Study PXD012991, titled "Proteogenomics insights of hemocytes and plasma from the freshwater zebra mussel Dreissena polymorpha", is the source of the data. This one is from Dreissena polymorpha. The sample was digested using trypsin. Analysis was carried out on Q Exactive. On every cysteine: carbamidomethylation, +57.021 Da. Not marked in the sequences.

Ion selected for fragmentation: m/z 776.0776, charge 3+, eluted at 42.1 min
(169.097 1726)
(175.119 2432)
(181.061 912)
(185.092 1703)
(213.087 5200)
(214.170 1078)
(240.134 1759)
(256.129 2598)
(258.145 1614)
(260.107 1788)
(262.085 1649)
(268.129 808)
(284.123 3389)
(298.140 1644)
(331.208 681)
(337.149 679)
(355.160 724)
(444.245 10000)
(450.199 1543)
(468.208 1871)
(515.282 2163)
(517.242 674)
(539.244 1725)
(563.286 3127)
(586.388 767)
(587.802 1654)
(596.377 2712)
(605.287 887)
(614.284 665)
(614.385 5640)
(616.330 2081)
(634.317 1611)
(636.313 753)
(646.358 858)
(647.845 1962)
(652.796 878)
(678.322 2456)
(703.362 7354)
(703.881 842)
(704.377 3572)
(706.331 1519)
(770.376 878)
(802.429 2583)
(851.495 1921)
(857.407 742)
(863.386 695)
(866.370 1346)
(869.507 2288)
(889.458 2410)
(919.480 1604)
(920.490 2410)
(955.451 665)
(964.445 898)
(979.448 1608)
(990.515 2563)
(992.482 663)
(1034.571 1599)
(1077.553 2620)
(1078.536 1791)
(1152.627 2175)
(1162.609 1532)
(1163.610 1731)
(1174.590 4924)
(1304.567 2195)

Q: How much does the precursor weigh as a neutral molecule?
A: 2325.211 Da = 3 × (m/z − 1.00728).

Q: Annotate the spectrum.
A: 444.25 -> y4, 515.28 -> y5, 258.15 -> y5^2, 616.33 -> y6, 703.36 -> y7, 802.43 -> y8, 889.46 -> y9, 990.52 -> y10, 1077.55 -> y11, 1174.59 -> y12, 587.80 -> y12^2, 614.39 -> b6, 869.51 -> b9, 1152.63 -> b12, 596.38 -> b6-H2O, 851.50 -> b9-H2O, 586.39 -> a6, 1163.61 -> parent^2, 169.10 -> AP internal, 185.09 -> PS internal, 213.09 -> PD internal, 240.13 -> APA internal, 256.13 -> PGT internal, 284.12 -> PDA internal, 298.14 -> PAE internal, 468.21 -> PGTPD internal, 539.24 -> PGTPDA internal

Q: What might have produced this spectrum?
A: KTLATVPGTPDAPSTSVSTAPAEK
How sure: 0.99